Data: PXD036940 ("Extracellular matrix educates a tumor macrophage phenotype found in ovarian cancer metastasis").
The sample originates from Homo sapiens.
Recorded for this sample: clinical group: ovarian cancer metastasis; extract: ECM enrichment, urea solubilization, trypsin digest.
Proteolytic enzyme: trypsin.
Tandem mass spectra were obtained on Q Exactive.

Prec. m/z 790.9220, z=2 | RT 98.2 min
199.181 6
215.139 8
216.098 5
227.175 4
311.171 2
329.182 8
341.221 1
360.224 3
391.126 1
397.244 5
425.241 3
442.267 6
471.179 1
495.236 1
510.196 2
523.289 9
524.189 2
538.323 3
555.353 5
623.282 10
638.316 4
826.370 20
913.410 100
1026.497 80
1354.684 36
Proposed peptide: LITNLLSGMDYNVK
Reliability: 0.99
Elemental formula: C70H117N17O22S | Cleavages seen: 8 of 13 | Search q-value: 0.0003 | Protein's organism: Homo sapiens | Observed mass: 1579.829 Da | Residues whose order the peaks leave open: T3-N4, G8-M9, N12-K14
Peak annotations:
199.181: a2
215.139: int. IT
216.098: int. TN
227.175: b2
311.171: int. ITN-H2O
329.182: int. ITN
341.221: int. NLL
360.224: y3
391.126: int. SGMD
425.241: b4-NH3
442.267: b4
523.289: y4
538.323: b5-NH3
555.353: b5
638.316: y5
826.370: y7
913.410: y8
1026.497: y9
1354.684: y12